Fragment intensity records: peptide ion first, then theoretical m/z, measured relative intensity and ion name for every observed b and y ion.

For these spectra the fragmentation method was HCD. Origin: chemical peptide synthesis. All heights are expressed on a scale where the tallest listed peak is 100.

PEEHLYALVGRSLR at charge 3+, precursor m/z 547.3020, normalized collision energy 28
175.119/6 <y1>,
227.103/30 <b2>,
288.203/1 <y2>,
294.682/1 <y5(2+)>,
344.217/1 <y6(2+)>,
356.145/14 <b3>,
375.235/1 <y3>,
400.759/1 <y7(2+)>,
420.698/3 <b7(2+)>,
436.277/6 <y8(2+)>,
477.240/2 <b8(2+)>,
493.204/7 <b4>,
517.809/38 <y9(2+)>,
526.774/1 <b9(2+)>,
574.351/44 <y10(2+)>,
588.358/1 <y5>,
606.288/6 <b5>,
633.336/1 <b11(2+)>,
642.880/63 <y11(2+)>,
676.852/1 <b12(2+)>,
707.402/100 <y12(2+)>,
733.394/2 <b13(2+)>,
771.923/56 <y13(2+)>,
840.389/2 <b7>,
953.473/2 <b8>

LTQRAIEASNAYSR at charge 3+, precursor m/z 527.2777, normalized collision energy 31
175.119/12 <y1>,
215.139/25 <b2>,
250.153/2 <b4(2+)>,
262.151/36 <y2>,
285.672/13 <b5(2+)>,
305.651/2 <y5(2+)>,
342.214/5 <b6(2+)>,
406.735/15 <b7(2+)>,
425.214/77 <y3>,
442.253/6 <b8(2+)>,
485.769/6 <b9(2+)>,
496.251/75 <y4>,
499.299/9 <b4>,
570.336/46 <b5>,
578.309/11 <b11(2+)>,
610.294/79 <y5>,
619.318/9 <y11(2+)>,
697.326/81 <y6>,
733.871/100 <y13(2+)>,
768.363/58 <y7>,
812.462/61 <b7>,
883.500/32 <b8>,
897.406/37 <y8>,
970.532/12 <b9>,
1084.575/2 <b10>

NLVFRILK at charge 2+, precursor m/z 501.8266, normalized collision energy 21
147.113/22 <y1>,
228.134/58 <b2>,
260.197/6 <y2>,
327.203/29 <b3>,
372.232/5 <b6(2+)>,
373.281/2 <y3>,
388.263/17 <y6(2+)>,
428.774/3 <b7(2+)>,
444.805/17 <y7(2+)>,
474.271/1 <b4>,
529.382/6 <y4>,
630.372/4 <b5>,
676.450/67 <y5>,
743.456/13 <b6>,
775.519/100 <y6>,
856.540/33 <b7>

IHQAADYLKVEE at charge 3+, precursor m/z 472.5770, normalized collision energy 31
148.060/74 <y1>,
225.627/6 <b4(2+)>,
251.150/88 <b2>,
252.637/1 <y4(2+)>,
261.145/7 <b5(2+)>,
277.103/7 <y2>,
309.179/4 <y5(2+)>,
318.659/9 <b6(2+)>,
376.171/11 <y3>,
379.209/73 <b3>,
390.711/7 <y6(2+)>,
450.246/85 <b4>,
504.266/92 <y4>,
520.780/2 <b9(2+)>,
521.283/40 <b5>,
570.314/4 <b10(2+)>,
617.350/75 <y5>,
634.835/2 <b11(2+)>,
636.310/100 <b6>,
780.414/18 <y6>,
799.373/41 <b7>,
895.441/13 <y7>,
912.457/22 <b8>,
1040.552/2 <b9>

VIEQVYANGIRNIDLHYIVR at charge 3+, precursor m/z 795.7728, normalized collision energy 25
175.119/5 <y1>,
213.160/40 <b2>,
342.202/14 <b3>,
344.200/4 <y5(2+)>,
400.742/5 <y6(2+)>,
470.261/18 <b4>,
550.335/3 <y4>,
569.329/16 <b5>,
622.343/3 <b11(2+)>,
649.870/4 <y10(2+)>,
679.365/2 <b12(2+)>,
687.394/2 <y5>,
732.393/4 <b6>,
734.923/7 <y12(2+)>,
735.907/4 <b13(2+)>,
791.944/13 <y13(2+)>,
793.420/5 <b14(2+)>,
800.478/6 <y6>,
827.463/24 <y14(2+)>,
908.995/81 <y15(2+)>,
915.505/7 <y7>,
958.529/38 <y16(2+)>,
1022.558/35 <y17(2+)>,
1087.079/80 <y18(2+)>,
1087.578/100 <b10>,
1143.621/6 <y19(2+)>

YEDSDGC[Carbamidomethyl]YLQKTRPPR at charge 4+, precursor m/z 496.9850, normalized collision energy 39
175.119/23 <y1>,
272.172/3 <y2>,
293.113/12 <b2>,
313.690/5 <y5(2+)>,
369.224/40 <y3>,
377.738/13 <y6(2+)>,
440.240/5 <y10(3+)>,
441.767/37 <y7(2+)>,
459.247/5 <y11(3+)>,
495.172/2 <b4>,
497.589/2 <y12(3+)>,
498.309/70 <y8(2+)>,
525.326/3 <y4>,
579.841/100 <y9(2+)>,
610.199/3 <b5>,
626.373/6 <y5>,
659.856/29 <y10(2+)>,
688.367/84 <y11(2+)>,
745.880/30 <y12(2+)>,
754.468/3 <y6>,
789.396/16 <y13(2+)>,
846.910/6 <y14(2+)>

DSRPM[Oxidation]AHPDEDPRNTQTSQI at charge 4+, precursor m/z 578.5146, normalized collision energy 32
132.102/25 <y1>,
203.066/1 <b2>,
260.160/4 <y2>,
347.193/2 <y3>,
359.167/2 <b3>,
406.179/8 <b7(2+)>,
454.706/2 <b8(2+)>,
512.219/4 <b9(2+)>,
522.775/3 <y9(2+)>,
545.571/3 <b14(3+)>,
576.741/10 <b10(2+)>,
603.255/5 <b5>,
621.939/20 <b16(3+)>,
634.254/100 <b11(2+)>,
655.622/26 <b17(3+)>,
674.293/2 <b6>,
684.633/22 <b18(3+)>,
727.319/6 <b19(3+)>,
811.352/17 <b7>,
932.406/3 <b16(2+)>,
1026.445/2 <b18(2+)>

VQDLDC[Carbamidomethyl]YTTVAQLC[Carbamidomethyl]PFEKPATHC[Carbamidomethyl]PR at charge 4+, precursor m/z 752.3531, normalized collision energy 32
175.119/30 <y1>,
228.134/31 <b2>,
272.172/13 <y2>,
343.161/19 <b3>,
432.202/8 <y3>,
456.245/8 <b4>,
483.751/10 <y8(2+)>,
569.261/7 <y4>,
571.272/19 <b5>,
621.806/6 <y10(2+)>,
670.332/100 <y11(2+)>,
671.333/23 <y17(3+)>,
731.303/14 <b6>,
741.346/19 <y6>,
750.348/65 <y12(2+)>,
806.890/40 <y13(2+)>,
838.399/91 <y7>,
870.919/42 <y14(2+)>,
906.438/97 <y15(2+)>,
955.972/26 <y16(2+)>,
966.494/26 <y8>,
1006.496/32 <y17(2+)>,
1057.020/24 <y18(2+)>,
1095.536/9 <y9>,
1138.551/9 <y19(2+)>,
1339.658/35 <y11>,
1499.688/6 <y12>

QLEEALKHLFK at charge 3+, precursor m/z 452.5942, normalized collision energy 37
147.113/100 <y1>,
272.666/17 <y4(2+)>,
294.181/84 <y2>,
336.713/7 <y5(2+)>,
393.255/13 <y6(2+)>,
407.265/38 <y3>,
428.774/21 <y7(2+)>,
493.295/6 <y8(2+)>,
544.324/72 <y4>,
557.816/5 <y9(2+)>,
672.419/35 <y5>,
785.503/13 <y6>,
856.540/22 <y7>